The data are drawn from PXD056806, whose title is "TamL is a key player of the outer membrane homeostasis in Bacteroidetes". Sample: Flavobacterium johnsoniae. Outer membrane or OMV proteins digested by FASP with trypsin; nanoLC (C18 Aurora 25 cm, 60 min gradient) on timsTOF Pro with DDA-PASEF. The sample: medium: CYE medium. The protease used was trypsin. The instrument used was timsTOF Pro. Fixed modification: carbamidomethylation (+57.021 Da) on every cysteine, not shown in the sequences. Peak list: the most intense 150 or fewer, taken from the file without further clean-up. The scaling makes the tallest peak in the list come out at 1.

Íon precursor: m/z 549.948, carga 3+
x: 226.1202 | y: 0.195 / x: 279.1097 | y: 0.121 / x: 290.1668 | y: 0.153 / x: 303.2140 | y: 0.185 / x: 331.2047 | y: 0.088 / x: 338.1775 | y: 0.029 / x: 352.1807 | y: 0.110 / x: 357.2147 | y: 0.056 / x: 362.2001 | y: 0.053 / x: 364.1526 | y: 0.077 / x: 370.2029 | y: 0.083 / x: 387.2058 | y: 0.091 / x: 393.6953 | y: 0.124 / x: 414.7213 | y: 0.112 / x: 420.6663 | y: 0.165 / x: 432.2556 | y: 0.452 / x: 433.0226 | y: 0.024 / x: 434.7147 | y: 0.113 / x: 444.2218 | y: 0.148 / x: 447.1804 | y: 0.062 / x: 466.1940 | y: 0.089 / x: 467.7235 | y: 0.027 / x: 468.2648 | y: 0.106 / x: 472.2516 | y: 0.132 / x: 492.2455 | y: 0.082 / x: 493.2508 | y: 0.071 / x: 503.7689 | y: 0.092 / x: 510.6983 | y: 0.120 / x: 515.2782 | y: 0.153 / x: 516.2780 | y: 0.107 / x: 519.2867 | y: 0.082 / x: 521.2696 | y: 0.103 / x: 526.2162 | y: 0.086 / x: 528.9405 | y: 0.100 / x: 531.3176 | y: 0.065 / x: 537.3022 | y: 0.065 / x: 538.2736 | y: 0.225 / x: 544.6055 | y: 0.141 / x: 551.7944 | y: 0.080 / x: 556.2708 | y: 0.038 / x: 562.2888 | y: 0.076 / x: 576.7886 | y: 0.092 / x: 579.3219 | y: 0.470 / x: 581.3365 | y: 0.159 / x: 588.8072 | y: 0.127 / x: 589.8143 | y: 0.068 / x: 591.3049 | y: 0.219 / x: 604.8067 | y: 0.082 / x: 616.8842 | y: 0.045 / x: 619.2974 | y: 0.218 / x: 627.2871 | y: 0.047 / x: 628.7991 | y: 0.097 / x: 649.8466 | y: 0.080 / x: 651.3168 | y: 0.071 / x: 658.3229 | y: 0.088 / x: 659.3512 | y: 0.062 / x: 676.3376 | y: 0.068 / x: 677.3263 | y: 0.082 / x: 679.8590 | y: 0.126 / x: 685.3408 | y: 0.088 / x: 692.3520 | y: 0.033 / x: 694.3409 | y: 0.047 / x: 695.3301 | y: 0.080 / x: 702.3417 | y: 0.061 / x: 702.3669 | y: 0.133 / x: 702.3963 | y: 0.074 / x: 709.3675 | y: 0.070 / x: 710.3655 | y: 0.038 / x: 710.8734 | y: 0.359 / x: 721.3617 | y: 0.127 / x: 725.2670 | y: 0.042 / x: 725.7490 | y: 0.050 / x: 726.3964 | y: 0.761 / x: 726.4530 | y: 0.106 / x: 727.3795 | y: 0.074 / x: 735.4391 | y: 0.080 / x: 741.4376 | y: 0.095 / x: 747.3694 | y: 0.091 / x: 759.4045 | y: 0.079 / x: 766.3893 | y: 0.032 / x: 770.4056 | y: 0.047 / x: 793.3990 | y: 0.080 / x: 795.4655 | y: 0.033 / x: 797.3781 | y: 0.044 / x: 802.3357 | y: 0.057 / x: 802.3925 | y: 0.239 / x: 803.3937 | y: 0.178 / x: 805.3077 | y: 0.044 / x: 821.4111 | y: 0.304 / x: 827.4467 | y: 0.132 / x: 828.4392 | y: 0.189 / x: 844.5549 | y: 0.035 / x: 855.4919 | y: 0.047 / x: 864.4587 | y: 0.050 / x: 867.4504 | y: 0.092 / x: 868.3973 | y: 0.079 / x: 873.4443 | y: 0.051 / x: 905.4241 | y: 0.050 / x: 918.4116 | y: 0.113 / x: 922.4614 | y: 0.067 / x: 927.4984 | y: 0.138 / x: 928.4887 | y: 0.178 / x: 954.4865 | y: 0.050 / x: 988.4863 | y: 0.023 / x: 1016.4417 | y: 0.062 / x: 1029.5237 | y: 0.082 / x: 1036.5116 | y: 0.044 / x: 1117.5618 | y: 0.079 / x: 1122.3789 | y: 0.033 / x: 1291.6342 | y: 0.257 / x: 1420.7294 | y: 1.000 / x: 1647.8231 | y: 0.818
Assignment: DLKDFTTTFFEKR, probability 99%
Theoretical neutral mass: 1646.8304 Da
Intensity explained: 29%
Cleavages seen: 9 of 12
Organism: Flavobacterium johnsoniae
Measured neutral mass: 1646.822 Da
Order not fixed by the main ion series: D1-K3, K12-R13
Ion assignments:
- 726.3964: y5
- 579.3219: y4
- 432.2556: y3
- 821.4111: b7
- 1291.6342: y10
- 619.2974: b5
- 303.2140: y2
- 928.4887: y7
- 290.1668: y4^2+
- 515.2782: y8^2+
- 827.4467: y6
- 588.8072: y9^2+
- 492.2455: int(KDFT)
- 1029.5237: y8
- 364.1526: int(DFT)
- 562.2888: y4-17
- 709.3675: y5-17
- 922.4614: b8
- 702.3417: b6-18
- 357.2147: b3
- 905.4241: b8-17
- 710.3655: y5-17 M+1